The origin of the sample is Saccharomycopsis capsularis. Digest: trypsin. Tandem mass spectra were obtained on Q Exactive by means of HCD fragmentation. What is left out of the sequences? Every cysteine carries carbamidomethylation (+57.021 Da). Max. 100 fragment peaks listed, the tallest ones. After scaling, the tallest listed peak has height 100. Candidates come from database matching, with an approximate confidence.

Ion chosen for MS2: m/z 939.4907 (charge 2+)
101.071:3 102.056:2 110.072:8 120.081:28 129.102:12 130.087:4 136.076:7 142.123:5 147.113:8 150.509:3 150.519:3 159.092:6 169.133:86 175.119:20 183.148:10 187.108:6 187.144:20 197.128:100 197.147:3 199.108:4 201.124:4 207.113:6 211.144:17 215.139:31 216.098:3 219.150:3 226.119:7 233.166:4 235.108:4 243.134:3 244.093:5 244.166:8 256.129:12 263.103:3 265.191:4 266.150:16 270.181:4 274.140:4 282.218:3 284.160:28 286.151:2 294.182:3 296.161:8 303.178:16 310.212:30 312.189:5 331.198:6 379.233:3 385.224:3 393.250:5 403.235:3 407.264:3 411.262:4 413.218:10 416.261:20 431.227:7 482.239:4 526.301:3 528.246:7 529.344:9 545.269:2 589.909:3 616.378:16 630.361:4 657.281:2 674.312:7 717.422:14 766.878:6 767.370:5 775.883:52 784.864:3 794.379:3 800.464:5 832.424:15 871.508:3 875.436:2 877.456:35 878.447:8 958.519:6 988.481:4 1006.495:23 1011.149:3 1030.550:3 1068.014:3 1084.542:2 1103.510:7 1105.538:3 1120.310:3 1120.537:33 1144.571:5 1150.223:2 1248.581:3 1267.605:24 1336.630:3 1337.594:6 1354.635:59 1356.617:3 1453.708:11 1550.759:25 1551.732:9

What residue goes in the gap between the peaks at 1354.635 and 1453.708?
The spacing comes out at 99.073. That corresponds to valine (V), residue mass 99.068.

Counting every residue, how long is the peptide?
A total of 16 residues.

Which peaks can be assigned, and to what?
175.119,y1
303.178,y2
416.261,y3
529.344,y4
616.378,y5
717.422,y6
877.456,y7
1006.495,y8
1120.537,y9
1267.605,y10
1354.635,y11
1453.708,y12
1550.759,y13
775.883,y13^2
832.424,y14^2
215.139,b2
286.151,y2-17
988.481,y8-18
1103.510,y9-17
1336.630,y11-18
766.878,y13-18^2
767.370,y13-17^2
197.128,b2-18
310.212,b3-18
407.264,b4-18
187.144,a2
183.148,int LP-28
187.108,int VS
201.124,int SL
207.113,int SF-28
211.144,int LP
216.098,int NE-28
235.108,int SF
244.093,int NE
266.150,int PVS-18
284.160,int PVS
294.182,int TLP-18
312.189,int TLP
411.262,int TLPV
431.227,int PVSF
545.269,int PVSFN
674.312,int PVSFNE
101.071,Q immonium
102.056,E immonium
120.081,F immonium

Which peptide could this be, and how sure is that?
ITLPVSFNECTSLLQR
Est. probability: 0.99

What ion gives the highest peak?
Assignment for m/z 197.128: b2-18, i.e. the first 2 residues (IT), charge 1+ after loss of water.

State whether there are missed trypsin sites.
The peptide contains none.

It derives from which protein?
Oxysterol-binding protein related protein (DASC09_052910, A0AAV5QTU9, Saccharomycopsis crataegensis), residues 932 to 947.